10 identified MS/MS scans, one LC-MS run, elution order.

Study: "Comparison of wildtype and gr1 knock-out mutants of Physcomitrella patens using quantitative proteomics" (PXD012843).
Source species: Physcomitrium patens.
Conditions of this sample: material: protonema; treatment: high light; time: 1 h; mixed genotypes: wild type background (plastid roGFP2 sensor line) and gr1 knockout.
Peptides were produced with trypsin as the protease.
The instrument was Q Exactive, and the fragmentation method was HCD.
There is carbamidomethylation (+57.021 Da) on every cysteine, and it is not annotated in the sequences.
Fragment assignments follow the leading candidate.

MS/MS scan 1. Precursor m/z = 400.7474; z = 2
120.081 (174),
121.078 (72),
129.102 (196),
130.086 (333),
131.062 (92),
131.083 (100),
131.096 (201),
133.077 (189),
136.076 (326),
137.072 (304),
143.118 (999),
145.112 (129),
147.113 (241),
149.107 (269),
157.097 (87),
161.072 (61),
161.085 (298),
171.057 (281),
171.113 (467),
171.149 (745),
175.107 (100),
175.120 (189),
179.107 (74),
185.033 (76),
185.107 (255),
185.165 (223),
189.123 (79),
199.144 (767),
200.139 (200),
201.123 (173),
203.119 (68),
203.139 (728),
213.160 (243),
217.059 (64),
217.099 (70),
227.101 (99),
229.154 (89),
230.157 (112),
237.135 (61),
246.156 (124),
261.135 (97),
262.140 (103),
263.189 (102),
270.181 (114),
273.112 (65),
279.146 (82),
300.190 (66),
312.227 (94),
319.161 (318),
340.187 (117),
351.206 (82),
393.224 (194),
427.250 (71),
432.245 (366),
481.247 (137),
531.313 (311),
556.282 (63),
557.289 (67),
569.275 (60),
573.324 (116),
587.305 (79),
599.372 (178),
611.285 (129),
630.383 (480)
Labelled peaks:
147.113: y(1) +K
262.140: y(2) +D
319.161: y(3) +G
432.245: y(4) +I
531.313: y(5) +V
630.383: y(6) +V
171.113: b(2) +AV
270.181: b(3) +V
129.102: y(1)-H2O
130.086: y(1)-NH3
143.118: a(2)
312.227: internal VVI
Hits:
1. AVVVIGDK | 99%
Mods: none
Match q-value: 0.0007

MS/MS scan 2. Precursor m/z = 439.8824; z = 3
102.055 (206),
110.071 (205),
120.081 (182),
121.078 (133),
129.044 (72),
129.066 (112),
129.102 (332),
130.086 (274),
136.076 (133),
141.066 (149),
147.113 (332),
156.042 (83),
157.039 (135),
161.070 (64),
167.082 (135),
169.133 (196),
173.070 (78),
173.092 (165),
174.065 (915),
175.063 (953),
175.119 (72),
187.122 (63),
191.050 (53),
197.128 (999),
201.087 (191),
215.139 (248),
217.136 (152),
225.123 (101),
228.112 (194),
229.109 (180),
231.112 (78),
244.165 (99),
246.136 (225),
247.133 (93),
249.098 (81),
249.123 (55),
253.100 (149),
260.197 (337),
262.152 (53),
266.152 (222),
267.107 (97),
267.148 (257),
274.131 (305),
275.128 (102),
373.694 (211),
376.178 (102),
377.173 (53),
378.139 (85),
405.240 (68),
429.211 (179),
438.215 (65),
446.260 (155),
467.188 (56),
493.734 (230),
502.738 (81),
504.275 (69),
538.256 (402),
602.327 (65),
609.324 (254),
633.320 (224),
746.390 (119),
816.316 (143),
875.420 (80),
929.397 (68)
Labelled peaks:
147.113: y(1) +K
260.197: y(2) +L
446.260: y(4) +GE
609.324: y(5) +Y
746.390: y(6) +H
373.694: y(6)++
875.420: y(7) +E
438.215: y(7)++
502.738: y(8)++ +E
538.256: y(9)++ +A
929.397: b(8)
129.102: y(1)-H2O
130.086: y(1)-NH3
429.211: y(7)-H2O++
493.734: y(8)-H2O++
225.123: b(2)-H2O
102.055: a(1)
215.139: a(2)
467.188: internal AEEH
110.071: immonium H
136.076: immonium Y
Hits:
1. ELAEEHYGELK | 99%
Mods: none
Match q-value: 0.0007

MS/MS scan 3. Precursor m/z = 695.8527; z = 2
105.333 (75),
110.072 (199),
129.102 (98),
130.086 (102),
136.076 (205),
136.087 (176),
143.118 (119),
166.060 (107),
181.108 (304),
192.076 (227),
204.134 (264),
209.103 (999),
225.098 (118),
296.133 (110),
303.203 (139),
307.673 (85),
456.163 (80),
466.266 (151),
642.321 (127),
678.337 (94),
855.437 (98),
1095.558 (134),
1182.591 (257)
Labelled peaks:
204.134: y(2) +GK
303.203: y(3) +V
466.266: y(4) +Y
1095.558: y(11)
1182.591: y(12) +S
209.103: b(2) +AH
296.133: b(3) +S
129.102: y(1)-H2O
130.086: y(1)-NH3
181.108: a(2)
225.098: internal HS
110.072: immonium H
136.076: immonium Y
Hits:
1. AHSSTAGIAEYVGK | 90%
Mods: none
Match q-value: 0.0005
Species: Physcomitrium patens

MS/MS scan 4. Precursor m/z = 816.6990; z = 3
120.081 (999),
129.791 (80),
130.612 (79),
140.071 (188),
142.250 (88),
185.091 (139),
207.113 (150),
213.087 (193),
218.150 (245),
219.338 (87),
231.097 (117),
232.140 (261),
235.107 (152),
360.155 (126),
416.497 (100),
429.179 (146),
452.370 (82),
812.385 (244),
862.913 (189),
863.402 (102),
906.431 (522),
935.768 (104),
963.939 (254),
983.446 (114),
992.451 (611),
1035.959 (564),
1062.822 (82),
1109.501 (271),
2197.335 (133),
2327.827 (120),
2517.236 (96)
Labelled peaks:
218.150: y(2) +AK
812.385: y(15)++
862.913: y(16)++ +T
906.431: y(17)++ +S
963.939: y(18)++ +D
992.451: y(19)++ +G
1035.959: y(20)++ +S
1109.501: y(21)++ +F
231.097: b(2) +ET
983.446: y(19)-H2O++
213.087: b(2)-H2O
360.155: b(3)-H2O
207.113: internal FS-CO
235.107: internal FS
120.081: immonium F
Hits:
1. ETFSGDSTSERPQSATDAAYEAK | 90%
Mods: none
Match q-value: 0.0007
Species: Physcomitrium patens

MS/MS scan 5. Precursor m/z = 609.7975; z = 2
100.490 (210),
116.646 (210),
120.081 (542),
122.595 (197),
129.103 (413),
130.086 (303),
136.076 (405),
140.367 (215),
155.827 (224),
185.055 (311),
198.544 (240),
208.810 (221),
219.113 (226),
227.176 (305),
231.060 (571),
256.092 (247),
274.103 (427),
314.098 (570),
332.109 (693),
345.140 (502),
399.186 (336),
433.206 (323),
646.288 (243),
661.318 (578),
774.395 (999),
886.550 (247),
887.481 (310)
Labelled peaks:
433.206: y(5)
661.318: y(7) +LD
774.395: y(8) +I
887.481: y(9) +I
231.060: b(2) +DD
332.109: b(3) +T
129.103: y(1)-H2O
130.086: y(1)-NH3
314.098: b(3)-H2O
227.176: internal II
Hits:
1. DDTIILDGGGDK | 90%
Mods: none
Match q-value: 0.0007

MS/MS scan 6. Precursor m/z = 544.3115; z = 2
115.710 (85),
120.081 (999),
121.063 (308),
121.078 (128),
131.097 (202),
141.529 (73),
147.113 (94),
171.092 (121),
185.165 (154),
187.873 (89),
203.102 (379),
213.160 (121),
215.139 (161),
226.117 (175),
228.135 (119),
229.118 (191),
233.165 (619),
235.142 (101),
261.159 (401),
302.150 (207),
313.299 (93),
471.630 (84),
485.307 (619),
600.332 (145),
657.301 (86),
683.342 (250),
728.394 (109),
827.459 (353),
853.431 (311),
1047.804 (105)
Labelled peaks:
147.113: y(1) +K
485.307: y(4) +PQI
600.332: y(5) +D
728.394: y(6) +Q
827.459: y(7) +V
261.159: b(2) +FL
683.342: b(6)-NH3
233.165: a(2)
185.165: internal LV-CO
213.160: internal LV
226.117: internal PQ
228.135: internal VQ
120.081: immonium F
Hits:
1. FLVQDPQIK | 99%
Mods: none
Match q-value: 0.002

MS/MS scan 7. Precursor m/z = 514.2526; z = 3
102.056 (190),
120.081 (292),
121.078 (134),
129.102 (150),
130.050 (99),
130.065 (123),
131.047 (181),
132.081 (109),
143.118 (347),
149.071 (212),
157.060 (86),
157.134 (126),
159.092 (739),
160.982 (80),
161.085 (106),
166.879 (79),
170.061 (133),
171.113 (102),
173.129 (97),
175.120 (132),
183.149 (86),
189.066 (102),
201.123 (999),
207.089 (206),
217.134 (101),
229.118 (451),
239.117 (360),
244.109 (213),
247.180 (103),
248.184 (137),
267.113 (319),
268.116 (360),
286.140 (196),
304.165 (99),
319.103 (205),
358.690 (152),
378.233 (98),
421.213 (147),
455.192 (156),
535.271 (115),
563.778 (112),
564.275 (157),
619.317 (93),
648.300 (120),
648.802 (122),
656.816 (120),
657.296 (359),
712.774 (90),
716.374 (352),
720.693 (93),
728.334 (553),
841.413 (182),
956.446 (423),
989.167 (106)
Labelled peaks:
175.120: y(1) +R
304.165: y(2) +E
657.296: y(5) +SEH
728.334: y(6) +A
841.413: y(7) +L
421.213: y(7)++
956.446: y(8) +D
535.271: y(9)++ +I
563.778: y(10)++ +G
656.816: y(11)++ +W
229.118: b(2) +VE
648.300: y(11)-NH3++
201.123: a(2)
143.118: internal GI-CO
171.113: internal GI
244.109: internal WG
286.140: internal GID
102.056: immonium E
159.092: immonium W
564.275: y(10)++ isotope
648.802: y(11)-NH3++ isotope
Hits:
1. VEWGIDLASEHER | 99%
Mods: none
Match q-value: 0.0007

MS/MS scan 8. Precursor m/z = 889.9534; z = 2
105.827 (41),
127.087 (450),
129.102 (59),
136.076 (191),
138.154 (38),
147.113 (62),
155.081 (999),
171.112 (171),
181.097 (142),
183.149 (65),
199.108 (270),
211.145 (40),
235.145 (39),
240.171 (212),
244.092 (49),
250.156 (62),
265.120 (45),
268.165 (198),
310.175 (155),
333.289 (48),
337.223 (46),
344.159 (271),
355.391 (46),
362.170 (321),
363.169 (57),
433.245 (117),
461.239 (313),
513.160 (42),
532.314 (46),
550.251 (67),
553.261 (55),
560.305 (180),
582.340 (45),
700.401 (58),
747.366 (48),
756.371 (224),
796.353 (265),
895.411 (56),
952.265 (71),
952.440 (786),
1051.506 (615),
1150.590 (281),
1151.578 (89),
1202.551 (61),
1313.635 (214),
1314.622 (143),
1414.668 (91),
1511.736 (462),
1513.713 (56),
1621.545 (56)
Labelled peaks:
147.113: y(1) +K
310.175: y(2) +Y
553.261: y(4) +QD
796.353: y(6) +NE
895.411: y(7) +V
952.440: y(8) +G
1051.506: y(9) +V
1313.635: y(11) +YV
1511.736: y(13) +PT
756.371: y(13)++
155.081: b(2) +GP
268.165: b(3) +I
129.102: y(1)-H2O
747.366: y(13)-H2O++
250.156: b(3)-H2O
127.087: a(2)
240.171: a(3)
171.112: internal PT-CO
181.097: internal PT-H2O
183.149: internal PI-CO
199.108: internal PT
211.145: internal PI
244.092: internal NE
265.120: internal TY
344.159: internal PTY-H2O
362.170: internal PTY
461.239: internal PTYV
560.305: internal PTYVV
136.076: immonium Y
Hits:
1. GPIPTYVVGVNEQDYK | 99%
Mods: none
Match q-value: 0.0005

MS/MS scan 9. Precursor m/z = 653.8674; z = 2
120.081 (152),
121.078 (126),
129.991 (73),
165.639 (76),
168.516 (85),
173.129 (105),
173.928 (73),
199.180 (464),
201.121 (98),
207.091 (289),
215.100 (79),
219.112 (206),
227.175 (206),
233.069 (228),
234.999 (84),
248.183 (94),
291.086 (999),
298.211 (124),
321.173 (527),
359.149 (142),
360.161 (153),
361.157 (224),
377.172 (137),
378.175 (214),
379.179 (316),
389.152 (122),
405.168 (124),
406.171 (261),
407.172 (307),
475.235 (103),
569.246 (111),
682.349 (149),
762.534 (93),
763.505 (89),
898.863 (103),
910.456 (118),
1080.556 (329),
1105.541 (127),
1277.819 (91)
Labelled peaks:
569.246: y(5)
682.349: y(6) +I
910.456: y(8) +DL
1080.556: y(10) +AV
227.175: b(2) +IL
298.211: b(3) +A
199.180: a(2)
Hits:
1. ILAVDLIYDSGK | 90%
Mods: none
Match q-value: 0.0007
Species: Physcomitrium patens

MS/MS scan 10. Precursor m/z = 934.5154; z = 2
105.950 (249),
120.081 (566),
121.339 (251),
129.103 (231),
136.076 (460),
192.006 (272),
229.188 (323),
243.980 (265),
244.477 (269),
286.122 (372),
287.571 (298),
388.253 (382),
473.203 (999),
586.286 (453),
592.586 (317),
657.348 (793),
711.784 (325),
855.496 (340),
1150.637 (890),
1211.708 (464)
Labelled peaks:
388.253: y(3) +LQK
855.496: y(7)
1211.708: y(10) +VEK
473.203: b(4)
586.286: b(5) +L
129.103: y(1)-H2O
120.081: immonium F
Hits:
1. (pyro)-QVFDLAVEKPEQILQK | 90%
Mods: cyclisation to pyroglutamate on the N-terminus
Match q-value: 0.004
Species: Physcomitrium patens